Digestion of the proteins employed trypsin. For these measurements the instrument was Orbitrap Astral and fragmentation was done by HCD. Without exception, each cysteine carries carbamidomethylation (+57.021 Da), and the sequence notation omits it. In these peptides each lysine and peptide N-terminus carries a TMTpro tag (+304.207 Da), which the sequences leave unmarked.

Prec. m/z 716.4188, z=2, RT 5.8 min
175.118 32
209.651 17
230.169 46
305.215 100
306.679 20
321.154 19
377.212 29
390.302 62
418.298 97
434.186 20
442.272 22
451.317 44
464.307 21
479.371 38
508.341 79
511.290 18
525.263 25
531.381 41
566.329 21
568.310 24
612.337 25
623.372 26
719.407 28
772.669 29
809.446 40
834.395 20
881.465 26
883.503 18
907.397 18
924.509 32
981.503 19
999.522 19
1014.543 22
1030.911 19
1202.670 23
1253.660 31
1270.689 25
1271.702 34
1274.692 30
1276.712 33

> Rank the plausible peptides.
ILYDDGK
Assignment confidence: confident, 98%

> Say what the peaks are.
  451.32 y1 +K
  508.34 y2 +G
  623.37 y3 +D
  1014.54 y6 +LYD
  418.30 b1 +I
  531.38 b2 +L
  924.51 b5 +YDD
  981.50 b6 +G
  390.30 a1
  305.22 whole tag

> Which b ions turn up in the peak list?
b1, b2, b5 and b6.

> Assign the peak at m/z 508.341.
The peak at m/z 508.341 belongs to y2, i.e. the last 2 residues (GK), charge 1+.